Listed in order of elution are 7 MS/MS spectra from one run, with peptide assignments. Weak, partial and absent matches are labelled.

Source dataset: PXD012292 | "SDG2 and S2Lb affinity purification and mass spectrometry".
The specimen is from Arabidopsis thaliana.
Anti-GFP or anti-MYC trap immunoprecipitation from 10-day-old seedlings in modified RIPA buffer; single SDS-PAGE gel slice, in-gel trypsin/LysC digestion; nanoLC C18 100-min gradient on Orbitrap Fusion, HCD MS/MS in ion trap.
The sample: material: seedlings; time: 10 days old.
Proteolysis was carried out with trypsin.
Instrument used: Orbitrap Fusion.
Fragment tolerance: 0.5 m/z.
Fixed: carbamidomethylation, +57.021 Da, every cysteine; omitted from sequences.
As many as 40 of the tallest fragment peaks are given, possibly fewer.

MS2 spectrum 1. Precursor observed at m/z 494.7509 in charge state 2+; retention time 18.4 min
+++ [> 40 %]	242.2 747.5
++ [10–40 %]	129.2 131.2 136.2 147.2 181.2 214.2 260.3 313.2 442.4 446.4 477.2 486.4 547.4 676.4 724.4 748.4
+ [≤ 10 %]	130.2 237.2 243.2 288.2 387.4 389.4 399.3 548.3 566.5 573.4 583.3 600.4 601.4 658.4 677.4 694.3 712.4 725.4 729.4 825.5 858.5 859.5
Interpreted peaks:
y1	147.2
y2	260.3
y3	389.4
y4	446.4
y5	547.4
y6	676.4
y7	747.5
b2	242.2
b3	313.2
b4	442.4
b6	600.4
b7	729.4
y1-H2O	129.2
y6-H2O	658.4
y8-NH3	858.5
b6-NH3	583.3
b7-NH3	712.4
b8-NH3	825.5
a2	214.2
y5 isotope	548.3
y6 isotope	677.4
y7 isotope	748.4
y8-NH3 isotope	859.5
Suggested sequence: (+26)-SQAETGEIK
ID confidence: 90%
Explained intensity: 72%; Cleavages seen: 7 of 8; Order not shown by the fragments: S1-Q2

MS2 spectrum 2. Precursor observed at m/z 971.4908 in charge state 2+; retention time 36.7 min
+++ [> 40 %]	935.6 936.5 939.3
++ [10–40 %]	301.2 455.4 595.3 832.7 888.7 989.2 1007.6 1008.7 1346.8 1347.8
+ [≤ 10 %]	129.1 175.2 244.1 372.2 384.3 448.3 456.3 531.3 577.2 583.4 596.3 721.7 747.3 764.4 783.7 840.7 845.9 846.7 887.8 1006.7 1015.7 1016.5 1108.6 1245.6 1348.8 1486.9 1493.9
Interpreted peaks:
y2	244.1
y4	455.4
y5	583.4
y12	1346.8
y13	1493.9
b4	448.3
b5	595.3
b11	1245.6
b13	1486.9
y1-H2O	129.1
b5-H2O	577.2
b15-H2O^2	840.7
y4 isotope	456.3
b5 isotope	596.3
y12 isotope	1347.8
Suggested sequence: DGM(ox)KFPDMVHALKPNPK with an M+1 precursor
ID confidence: 90%
Explained intensity: 24%; Cleavages seen: 6 of 16; Order not shown by the fragments: D1-K4, P6-A11, P14-N15, P16-K17

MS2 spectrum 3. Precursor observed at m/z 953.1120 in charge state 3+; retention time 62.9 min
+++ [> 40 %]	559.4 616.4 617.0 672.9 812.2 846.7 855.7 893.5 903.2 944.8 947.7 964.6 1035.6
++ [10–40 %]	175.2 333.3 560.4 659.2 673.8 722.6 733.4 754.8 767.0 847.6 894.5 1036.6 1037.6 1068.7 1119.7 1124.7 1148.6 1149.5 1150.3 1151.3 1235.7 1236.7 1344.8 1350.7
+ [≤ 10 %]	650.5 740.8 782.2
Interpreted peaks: none made
Suggested sequence: unknown

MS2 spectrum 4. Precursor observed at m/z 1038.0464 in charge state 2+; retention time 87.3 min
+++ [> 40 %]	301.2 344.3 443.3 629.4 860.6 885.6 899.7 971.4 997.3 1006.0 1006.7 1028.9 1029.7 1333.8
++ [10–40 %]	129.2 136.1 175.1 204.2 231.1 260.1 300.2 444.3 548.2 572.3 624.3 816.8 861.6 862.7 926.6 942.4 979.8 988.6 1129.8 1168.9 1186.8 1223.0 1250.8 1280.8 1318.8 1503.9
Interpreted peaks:
y5	548.2
y8	885.6
y11	1186.8
y12	1333.8
y14	1503.9
b2	231.1
b3	344.3
b4	443.3
b5	572.3
b6	629.4
y1-H2O	129.2
parent-H2O^2	1028.9
Suggested sequence: (+26)-FGIVEGLM(ox)TTVHSITATQK
ID confidence: 90%
Explained intensity: 31%; Cleavages seen: 9 of 18; Order not shown by the fragments: F1-G2, T9-V11, H12-I14, T15-K19

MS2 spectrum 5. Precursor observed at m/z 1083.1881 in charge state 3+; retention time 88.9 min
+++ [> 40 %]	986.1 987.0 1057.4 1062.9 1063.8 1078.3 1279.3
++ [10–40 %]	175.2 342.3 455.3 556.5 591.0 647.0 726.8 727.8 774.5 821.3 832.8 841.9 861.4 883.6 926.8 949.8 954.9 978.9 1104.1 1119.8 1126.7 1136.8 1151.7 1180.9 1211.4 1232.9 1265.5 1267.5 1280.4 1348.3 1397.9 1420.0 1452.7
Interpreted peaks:
y1	175.2
y5	556.5
y8	949.8
y9	1062.9
y10	1119.8
y11	1232.9
y18^2	1057.4
y22^2	1267.5
b3	342.3
b4	455.3
b14^2	821.3
b22^2	1265.5
Suggested sequence: (ac)-NNAIVCNIGHFDNEIDM(ox)LGLETYPGVKR
ID confidence: 30%

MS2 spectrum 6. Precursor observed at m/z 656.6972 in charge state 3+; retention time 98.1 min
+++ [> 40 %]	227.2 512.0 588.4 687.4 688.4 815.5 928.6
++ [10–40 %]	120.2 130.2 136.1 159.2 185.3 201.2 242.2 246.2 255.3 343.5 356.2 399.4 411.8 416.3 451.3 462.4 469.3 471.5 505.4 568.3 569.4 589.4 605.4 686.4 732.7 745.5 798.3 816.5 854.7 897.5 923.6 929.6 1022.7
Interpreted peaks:
y2	246.2
y4	416.3
y6	588.4
y7	687.4
y8	815.5
y9	928.6
b2	255.3
b3	356.2
b4	469.3
b9^2	471.5
b18^2	897.5
y10-H2O^2	505.4
b4-H2O	451.3
b9-H2O	923.6
b9-H2O^2	462.4
b10-H2O^2	512.0
a2	227.2
b5 or b11-H2O^2	568.3
y6 isotope	589.4
y7 isotope	688.4
y8 isotope	816.5
y9 isotope	929.6
Suggested sequence: (+26)-EVTIVNTGTVLQVGDGIAR
ID confidence: 85%
Explained intensity: 72%; Cleavages seen: 11 of 18; Order not shown by the fragments: E1-V2, V5-T9, G14-D15, G16-I17

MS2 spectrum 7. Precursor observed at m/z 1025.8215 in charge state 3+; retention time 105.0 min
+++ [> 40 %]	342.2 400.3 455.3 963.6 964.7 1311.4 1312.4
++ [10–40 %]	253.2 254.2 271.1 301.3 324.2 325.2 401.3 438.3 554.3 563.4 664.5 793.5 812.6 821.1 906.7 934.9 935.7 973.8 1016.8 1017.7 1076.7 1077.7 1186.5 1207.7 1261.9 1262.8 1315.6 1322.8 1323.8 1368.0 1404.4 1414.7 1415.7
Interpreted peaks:
y4	400.3
y5	563.4
y6	664.5
y7	793.5
y8	906.7
y9	963.6
y10	1076.7
y11	1207.7
y12	1322.8
y22^2	1261.9
y23^2	1311.4
y24^2	1368.0
b2	271.1
b3	342.2
b4	455.3
b5	554.3
b14^2	821.1
b16^2	934.9
b2-H2O	253.2
b3-H2O	324.2
b4-NH3	438.3
y4 isotope	401.3
y9 isotope	964.7
y10 isotope	1077.7
y12 isotope	1323.8
Suggested sequence: (ac)-NNAIVCNIGHFDNEIDMLGLETYPGVK
ID confidence: 60%